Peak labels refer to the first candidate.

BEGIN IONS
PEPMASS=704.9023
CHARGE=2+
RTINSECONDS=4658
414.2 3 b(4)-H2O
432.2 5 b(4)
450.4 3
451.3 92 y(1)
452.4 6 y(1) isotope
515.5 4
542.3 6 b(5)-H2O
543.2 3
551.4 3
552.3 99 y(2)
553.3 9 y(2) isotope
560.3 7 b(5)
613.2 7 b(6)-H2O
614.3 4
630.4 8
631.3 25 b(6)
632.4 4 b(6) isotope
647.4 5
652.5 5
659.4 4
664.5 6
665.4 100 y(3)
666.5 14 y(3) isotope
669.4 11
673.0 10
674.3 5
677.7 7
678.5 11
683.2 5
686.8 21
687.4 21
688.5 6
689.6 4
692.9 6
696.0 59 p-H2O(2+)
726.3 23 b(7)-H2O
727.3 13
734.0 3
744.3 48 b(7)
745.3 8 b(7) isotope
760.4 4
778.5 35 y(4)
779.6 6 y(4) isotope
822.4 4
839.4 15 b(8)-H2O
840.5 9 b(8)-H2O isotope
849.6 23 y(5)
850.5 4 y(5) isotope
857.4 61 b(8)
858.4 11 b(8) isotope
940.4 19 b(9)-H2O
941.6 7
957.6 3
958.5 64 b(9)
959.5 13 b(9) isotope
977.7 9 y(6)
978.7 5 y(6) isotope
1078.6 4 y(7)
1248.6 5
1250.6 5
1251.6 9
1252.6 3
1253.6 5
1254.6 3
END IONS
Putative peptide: DSQTQAILTK[TMTpro] - 0.99
Modified residues: a TMTpro tag on K10
Formula: C54[13C]7H106N14[15N]2O21
Calculated mass: 1407.7894 Da
Precursor mass error: +0.5 ppm
Matched intensity: 78%
Cleavages seen: 7 of 9
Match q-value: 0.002
From protein: COP9 signalosome complex subunit 1 (GPS1, Q13098)
Position in protein: 239-248
Taxon: Homo sapiens
Precursor neutral mass: 1407.790 Da
Stretches of unproven order: D1-Q3

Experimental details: Species: Homo sapiens. The sample: strain: HEK293; material: streptavidin pulldown of cell lysate; extract: biotinylated proteins (BASU proximity labelling, streptavidin enrichment); mixed conditions: ZIKV sfRNA-BoxB or control RNA motif, Zika virus or mock infection. Enzymatic digestion was performed using trypsin. Acquisition details: instrument Q Exactive HF, fragmentation CID. Fragment tolerance: 0.5 m/z.